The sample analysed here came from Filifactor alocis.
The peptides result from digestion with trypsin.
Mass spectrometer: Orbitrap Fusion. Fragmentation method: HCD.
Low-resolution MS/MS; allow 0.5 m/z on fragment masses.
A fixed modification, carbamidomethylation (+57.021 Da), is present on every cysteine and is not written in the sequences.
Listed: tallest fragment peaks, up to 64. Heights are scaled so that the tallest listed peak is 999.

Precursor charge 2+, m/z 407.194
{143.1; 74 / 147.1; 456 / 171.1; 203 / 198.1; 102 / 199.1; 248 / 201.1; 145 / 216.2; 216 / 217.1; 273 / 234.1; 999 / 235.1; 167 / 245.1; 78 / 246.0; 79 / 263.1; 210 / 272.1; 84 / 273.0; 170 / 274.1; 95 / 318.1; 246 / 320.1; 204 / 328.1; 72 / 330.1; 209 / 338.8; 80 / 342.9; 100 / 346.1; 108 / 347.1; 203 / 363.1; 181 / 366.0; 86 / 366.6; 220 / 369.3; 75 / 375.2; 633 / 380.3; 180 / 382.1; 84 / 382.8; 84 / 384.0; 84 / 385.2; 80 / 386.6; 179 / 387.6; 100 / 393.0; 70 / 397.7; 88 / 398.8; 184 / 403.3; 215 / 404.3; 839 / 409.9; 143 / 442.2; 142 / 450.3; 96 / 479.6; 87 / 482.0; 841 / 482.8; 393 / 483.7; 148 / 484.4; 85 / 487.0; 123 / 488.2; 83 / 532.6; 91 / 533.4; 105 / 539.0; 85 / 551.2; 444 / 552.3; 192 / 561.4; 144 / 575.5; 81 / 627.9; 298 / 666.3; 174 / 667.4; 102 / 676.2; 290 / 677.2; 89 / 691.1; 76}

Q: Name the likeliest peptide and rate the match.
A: M(+15.99)DFGLSK
Chance of being right: 99%

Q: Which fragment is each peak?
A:
| m/z | ion |
|---|---|
| 147.1 | y1 |
| 234.1 | y2 |
| 245.1 | b2-H2O |
| 246.0 | b2-NH3 |
| 263.1 | b2 |
| 347.1 | y3 |
| 382.1 | a3 |
| 404.3 | y4 |
| 409.9 | b3 |
| 551.2 | y5 |
| 552.3 | y5 isotope |
| 666.3 | y6 |

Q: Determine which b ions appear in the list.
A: b2 and b3.

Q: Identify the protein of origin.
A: Acyl-CoA dehydrogenase, C-terminal domain protein (HMPREF0389_00744, D6GPX1), residues 1 to 7.

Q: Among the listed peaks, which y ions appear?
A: y1, y2, y3, y4, y5 and y6.

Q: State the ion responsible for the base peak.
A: m/z 234.1 is due to y2, that is, the last 2 residues (SK), charge 1+.